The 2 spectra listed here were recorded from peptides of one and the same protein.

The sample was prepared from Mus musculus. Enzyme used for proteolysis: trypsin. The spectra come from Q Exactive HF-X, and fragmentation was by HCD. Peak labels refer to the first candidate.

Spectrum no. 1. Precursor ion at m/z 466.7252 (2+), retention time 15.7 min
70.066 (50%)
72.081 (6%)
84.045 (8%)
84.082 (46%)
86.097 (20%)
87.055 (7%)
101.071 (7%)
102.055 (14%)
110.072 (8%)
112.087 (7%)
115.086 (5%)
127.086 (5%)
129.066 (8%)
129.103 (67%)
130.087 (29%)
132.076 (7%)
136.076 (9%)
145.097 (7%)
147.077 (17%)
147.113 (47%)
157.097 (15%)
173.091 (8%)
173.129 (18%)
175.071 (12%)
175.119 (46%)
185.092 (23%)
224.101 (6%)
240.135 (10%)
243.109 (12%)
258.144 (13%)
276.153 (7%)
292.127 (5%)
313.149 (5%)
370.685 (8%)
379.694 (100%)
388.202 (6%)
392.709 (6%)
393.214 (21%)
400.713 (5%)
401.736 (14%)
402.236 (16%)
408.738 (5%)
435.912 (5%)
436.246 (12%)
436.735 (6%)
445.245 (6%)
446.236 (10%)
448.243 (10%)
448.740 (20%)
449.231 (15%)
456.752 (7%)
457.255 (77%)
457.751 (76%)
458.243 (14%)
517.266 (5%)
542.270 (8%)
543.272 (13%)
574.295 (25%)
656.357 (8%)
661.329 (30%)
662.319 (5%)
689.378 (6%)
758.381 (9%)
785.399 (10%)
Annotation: 175.119 y1 +R, 446.236 y4 +SSP, 574.295 y6 +GA, 661.329 y7 +S, 758.381 y8 +P, 379.694 y8 2+, 175.071 b2 +SS, 370.685 y8-H2O 2+, 147.077 a2, 313.149 internal PSGA, 70.066 imm P, 112.087 imm R-NH3
Likeliest peptide: SSPSGASSPR, very high

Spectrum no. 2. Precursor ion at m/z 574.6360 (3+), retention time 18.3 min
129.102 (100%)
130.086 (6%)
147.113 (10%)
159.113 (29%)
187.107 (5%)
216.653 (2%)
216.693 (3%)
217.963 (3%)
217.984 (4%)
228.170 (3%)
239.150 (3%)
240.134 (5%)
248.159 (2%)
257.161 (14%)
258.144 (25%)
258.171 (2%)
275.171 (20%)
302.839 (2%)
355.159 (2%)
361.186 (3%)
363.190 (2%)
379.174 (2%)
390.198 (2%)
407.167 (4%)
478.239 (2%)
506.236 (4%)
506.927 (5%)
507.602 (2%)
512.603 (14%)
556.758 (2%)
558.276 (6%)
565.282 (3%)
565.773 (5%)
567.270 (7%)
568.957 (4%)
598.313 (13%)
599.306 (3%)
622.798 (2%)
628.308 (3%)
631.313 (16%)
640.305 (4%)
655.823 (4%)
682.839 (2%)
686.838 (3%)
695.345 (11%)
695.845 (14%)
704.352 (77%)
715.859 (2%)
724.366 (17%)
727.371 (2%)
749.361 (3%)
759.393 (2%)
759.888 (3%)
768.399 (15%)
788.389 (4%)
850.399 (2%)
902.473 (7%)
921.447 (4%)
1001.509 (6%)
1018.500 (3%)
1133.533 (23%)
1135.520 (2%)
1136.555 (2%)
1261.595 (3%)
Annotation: 147.113 y1 +K, 275.171 y2 +Q, 390.198 y3 +D, 902.473 y8, 598.313 y11 2+ +GHV, 655.823 y12 2+ +D, 704.352 y13 2+ +P, 768.399 y14 2+ +K, 512.603 y14 3+, 187.107 b2 +SV, 361.186 b7 2+, 724.366 b14 2+, 788.389 b15 2+ +Q, 129.102 y1-H2O, 130.086 y1-NH3, 257.161 y2-H2O, 258.144 y2-NH3, 695.345 y13-H2O 2+, 695.845 y13-NH3 2+, 759.393 y14-H2O 2+, 759.888 y14-NH3 2+, 567.270 b6-NH3, 715.859 b14-NH3 2+, 159.113 a2, 568.957 prec-NH3 3+, 228.170 internal VK, 407.167 internal PDGH, 506.236 internal PDGHV
Likeliest peptide: SVKPDGHVSRTPADQK, very high

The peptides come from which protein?
E3 ubiquitin-protein ligase MYCBP2 (Mycbp2, Q7TPH6).